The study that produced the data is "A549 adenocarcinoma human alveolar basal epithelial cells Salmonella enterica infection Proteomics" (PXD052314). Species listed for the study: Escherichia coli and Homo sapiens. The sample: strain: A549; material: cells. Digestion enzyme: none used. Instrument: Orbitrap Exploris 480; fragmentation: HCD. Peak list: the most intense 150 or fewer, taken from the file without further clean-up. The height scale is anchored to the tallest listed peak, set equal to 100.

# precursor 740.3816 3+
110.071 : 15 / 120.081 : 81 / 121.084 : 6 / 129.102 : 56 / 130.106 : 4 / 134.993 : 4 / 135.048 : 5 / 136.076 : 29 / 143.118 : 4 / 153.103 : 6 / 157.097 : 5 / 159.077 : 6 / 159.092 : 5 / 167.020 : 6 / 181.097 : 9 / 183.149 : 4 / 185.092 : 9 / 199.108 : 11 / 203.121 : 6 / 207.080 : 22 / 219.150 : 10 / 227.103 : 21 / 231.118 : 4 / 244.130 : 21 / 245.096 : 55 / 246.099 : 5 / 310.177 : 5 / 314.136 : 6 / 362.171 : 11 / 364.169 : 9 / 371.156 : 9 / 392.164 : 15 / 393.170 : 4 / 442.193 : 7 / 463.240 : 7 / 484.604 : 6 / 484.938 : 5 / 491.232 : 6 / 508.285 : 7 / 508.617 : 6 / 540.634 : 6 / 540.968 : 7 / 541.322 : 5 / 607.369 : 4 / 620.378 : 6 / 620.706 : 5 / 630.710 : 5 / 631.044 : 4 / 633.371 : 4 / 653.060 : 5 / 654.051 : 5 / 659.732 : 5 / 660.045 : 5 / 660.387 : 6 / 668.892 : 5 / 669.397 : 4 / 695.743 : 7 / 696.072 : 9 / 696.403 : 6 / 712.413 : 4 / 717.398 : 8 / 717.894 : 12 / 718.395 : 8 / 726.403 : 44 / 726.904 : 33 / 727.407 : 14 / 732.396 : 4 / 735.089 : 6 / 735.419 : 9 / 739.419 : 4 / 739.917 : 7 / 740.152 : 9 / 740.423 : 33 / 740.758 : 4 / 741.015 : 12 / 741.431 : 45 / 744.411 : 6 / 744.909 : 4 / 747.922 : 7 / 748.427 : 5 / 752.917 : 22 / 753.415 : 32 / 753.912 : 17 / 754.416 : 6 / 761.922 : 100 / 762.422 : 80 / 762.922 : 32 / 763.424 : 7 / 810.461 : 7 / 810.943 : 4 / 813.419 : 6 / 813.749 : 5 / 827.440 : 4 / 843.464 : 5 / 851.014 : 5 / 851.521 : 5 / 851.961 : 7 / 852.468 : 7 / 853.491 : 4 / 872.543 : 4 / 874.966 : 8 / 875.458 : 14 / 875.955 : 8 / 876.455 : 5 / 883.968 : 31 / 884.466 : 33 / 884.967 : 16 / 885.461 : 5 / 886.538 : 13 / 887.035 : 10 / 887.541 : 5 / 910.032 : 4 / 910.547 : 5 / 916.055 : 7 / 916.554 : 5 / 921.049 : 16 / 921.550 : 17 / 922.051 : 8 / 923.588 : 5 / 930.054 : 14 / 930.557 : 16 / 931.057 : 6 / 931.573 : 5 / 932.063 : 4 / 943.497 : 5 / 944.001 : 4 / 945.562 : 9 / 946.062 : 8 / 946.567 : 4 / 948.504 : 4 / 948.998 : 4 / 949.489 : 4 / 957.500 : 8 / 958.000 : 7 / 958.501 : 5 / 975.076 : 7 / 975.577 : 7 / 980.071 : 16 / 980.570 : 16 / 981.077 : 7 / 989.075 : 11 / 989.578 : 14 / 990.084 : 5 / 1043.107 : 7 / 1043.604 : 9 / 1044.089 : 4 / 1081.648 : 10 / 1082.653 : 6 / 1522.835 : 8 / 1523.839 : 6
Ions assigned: 120.081 (imm F), 121.084 (imm F iso1), 207.080 (y2), 371.156 (int. PSAD), 392.164 (int. PM[Oxidation]F), 393.170 (int. PM[Oxidation]F iso1), 442.193 (int. PSADA), 491.232 (int. PM[Oxidation]FV), 633.371 (b13(2+)), 668.892 (b14(2+)), 669.397 (b14(2+) iso1), 717.398 (b15-H2O(2+)), 717.894 (b15-NH3(2+)), 718.395 (b15-NH3(2+) iso1), 726.403 (b15(2+)), 726.904 (b15(2+) iso1), 727.407 (b15(2+) iso2), 752.917 (b16-H2O(2+)), 753.415 (b16-NH3(2+)), 753.912 (b16-NH3(2+) iso1), 754.416 (b16-NH3(2+) iso2), 761.922 (b16(2+)), 762.422 (b16(2+) iso1), 762.922 (b16(2+) iso2), 763.424 (b16(2+) iso3), 874.966 (b18-H2O(2+)), 875.458 (b18-NH3(2+)), 875.955 (b18-NH3(2+) iso1), 876.455 (b18-NH3(2+) iso2), 883.968 (b18(2+)), 884.466 (b18(2+) iso1), 884.967 (b18(2+) iso2), 885.461 (b18(2+) iso3), 923.588 (b9), 957.500 (b19(2+)), 958.000 (b19(2+) iso1), 958.501 (b19(2+) iso2), 1081.648 (b11), 1082.653 (b11 iso1), 1522.835 (b16), 1523.839 (b16 iso1)
Best match: QGGAKRVIISAPSADAPM[Oxidation]FVMG
Match confidence: 90%
PTMs: oxidation on M18; Precursor error: -0.4 ppm; Bond coverage: 9 of 21; From protein: Glyceraldehyde-3-phosphate dehydrogenase (GAPDH, P04406); Order taken from the database: Q1-I9, S10-A11, P12-S13, P17-M18, M21-G22